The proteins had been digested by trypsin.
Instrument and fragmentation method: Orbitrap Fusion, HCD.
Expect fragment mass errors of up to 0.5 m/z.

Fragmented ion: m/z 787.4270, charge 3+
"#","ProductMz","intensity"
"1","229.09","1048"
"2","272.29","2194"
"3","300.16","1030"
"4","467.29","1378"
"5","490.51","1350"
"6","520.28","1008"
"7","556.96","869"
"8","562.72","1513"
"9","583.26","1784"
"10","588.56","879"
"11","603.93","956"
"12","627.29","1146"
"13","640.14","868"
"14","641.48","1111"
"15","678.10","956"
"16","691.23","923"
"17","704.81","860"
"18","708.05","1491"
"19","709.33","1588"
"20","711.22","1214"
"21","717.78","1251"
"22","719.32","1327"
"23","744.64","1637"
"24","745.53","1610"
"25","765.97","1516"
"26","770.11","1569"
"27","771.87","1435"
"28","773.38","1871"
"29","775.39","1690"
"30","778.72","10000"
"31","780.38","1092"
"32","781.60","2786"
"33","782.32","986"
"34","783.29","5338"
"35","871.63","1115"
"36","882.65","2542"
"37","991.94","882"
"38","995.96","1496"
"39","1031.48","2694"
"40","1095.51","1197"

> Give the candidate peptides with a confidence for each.
[Carbamyl]-QGAALLFAHGLNVHFNLIEPR - 0.85

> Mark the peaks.
229.09 -> b2 | 272.29 -> y2 | 300.16 -> b3 | 467.29 -> b5-NH3 | 627.29 -> y5 | 744.64 -> b7 | 773.38 -> y13²⁺ | 781.60 -> prec-H2O³⁺ | 871.63 -> y7-NH3 | 882.65 -> y15²⁺ | 995.96 -> y17²⁺ | 1031.48 -> y18²⁺ | 1095.51 -> y20²⁺

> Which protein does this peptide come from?
Ketol-acid reductoisomerase (NADP(+)) (ilvC, A9VZF3), residues 100 to 120.